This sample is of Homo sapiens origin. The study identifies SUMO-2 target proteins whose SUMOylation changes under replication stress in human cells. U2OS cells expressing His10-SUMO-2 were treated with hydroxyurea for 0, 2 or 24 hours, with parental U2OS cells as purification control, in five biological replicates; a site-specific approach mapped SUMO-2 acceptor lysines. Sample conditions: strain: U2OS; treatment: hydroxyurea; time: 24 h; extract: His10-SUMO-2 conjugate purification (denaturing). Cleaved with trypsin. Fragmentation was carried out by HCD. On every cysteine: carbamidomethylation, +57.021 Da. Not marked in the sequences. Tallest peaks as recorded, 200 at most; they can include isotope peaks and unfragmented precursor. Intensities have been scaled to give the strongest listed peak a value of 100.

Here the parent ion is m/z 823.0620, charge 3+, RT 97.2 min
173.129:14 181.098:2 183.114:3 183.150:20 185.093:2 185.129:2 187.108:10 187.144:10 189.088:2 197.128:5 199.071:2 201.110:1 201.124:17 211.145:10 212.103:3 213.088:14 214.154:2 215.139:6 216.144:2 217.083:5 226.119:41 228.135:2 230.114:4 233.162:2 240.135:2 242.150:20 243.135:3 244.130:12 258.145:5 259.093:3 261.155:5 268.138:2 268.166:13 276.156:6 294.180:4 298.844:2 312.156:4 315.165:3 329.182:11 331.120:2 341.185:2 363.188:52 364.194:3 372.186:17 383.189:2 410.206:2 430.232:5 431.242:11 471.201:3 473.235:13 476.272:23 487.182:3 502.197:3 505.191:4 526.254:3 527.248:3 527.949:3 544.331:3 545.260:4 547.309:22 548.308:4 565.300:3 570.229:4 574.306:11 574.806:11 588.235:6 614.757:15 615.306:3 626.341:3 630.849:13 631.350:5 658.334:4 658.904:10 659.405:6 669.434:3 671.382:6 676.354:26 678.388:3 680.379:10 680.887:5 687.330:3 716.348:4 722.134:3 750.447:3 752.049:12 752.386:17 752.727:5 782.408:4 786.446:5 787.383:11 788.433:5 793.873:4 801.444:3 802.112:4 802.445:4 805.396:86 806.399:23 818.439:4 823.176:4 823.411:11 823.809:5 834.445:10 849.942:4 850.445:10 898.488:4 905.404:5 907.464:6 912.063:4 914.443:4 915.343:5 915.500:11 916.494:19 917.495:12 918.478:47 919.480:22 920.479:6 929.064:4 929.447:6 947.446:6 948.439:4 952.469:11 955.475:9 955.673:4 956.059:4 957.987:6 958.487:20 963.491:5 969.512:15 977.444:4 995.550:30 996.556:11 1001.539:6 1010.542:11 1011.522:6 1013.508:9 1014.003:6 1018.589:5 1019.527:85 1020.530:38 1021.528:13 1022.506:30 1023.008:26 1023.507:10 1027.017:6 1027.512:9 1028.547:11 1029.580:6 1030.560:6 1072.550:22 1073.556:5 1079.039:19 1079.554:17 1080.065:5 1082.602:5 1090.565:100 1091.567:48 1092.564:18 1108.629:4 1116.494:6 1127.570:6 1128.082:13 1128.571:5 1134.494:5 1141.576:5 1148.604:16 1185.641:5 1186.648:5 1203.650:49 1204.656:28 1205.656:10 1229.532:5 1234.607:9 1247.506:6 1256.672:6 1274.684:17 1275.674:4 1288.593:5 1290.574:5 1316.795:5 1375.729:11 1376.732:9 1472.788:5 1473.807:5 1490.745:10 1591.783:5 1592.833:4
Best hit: [+43.0058]-SLQTDSSNTDTALATLEEALSEK (confidence 0.99)
PTMs: carbamylation on the N-terminus; Chemical formula: C100H167N27O45; Error: +1.3 ppm; Backbone bonds with an ion: 16 of 22; Protein match: ERC protein 2 (ERC2, O15083); Species: Homo sapiens
Ion assignments: 173.129 = int(LS-CO) | 183.114 = int(LS-H2O) | 185.129 = int(AL) | 187.144 = int(TL-CO) | 189.088 = int(TD-CO) | 197.128 = int(TL-H2O) | 199.071 = int(TD-H2O) | 201.124 = int(LS) | 212.103 = int(QT-H2O) | 214.154 = int(LQ-CO) | 215.139 = int(TL) | 216.144 = int(TL) iso1 | 217.083 = int(TD) | 226.119 = b2-H2O+ | 230.114 = int(QT) | 242.150 = int(LQ) | 243.135 = int(LE) | 244.130 = b2+ | 258.145 = y2-H2O+ | 259.093 = int(EE) | 276.156 = y2+ | 363.188 = y3+ | 364.194 = y3+ iso1 | 372.186 = b3+ | 473.235 = b4+ | 476.272 = y4+ | 547.309 = y5+ | 548.308 = y5+ iso1 | 658.334 = y6-H2O+ | 676.354 = y6+ | 787.383 = y7-H2O+ | 805.396 = y7+ | 806.399 = y7+ iso1 | 918.478 = y8+ | 919.480 = y8+ iso1 | 920.479 = y8+ iso2 | 1019.527 = y9+ | 1020.530 = y9+ iso1 | 1021.528 = y9+ iso2 | 1072.550 = y10-H2O+ | 1073.556 = y10-H2O+ iso1 | 1090.565 = y10+ | 1091.567 = y10+ iso1 | 1092.564 = y10+ iso2 | 1185.641 = y11-H2O+ | 1186.648 = y11-H2O+ iso1 | 1203.650 = y11+ | 1204.656 = y11+ iso1 | 1205.656 = y11+ iso2 | 1247.506 = b12-NH3+ | 1256.672 = y12-H2O+ | 1274.684 = y12+ | 1375.729 = y13+ | 1376.732 = y13+ iso1 | 1490.745 = y14+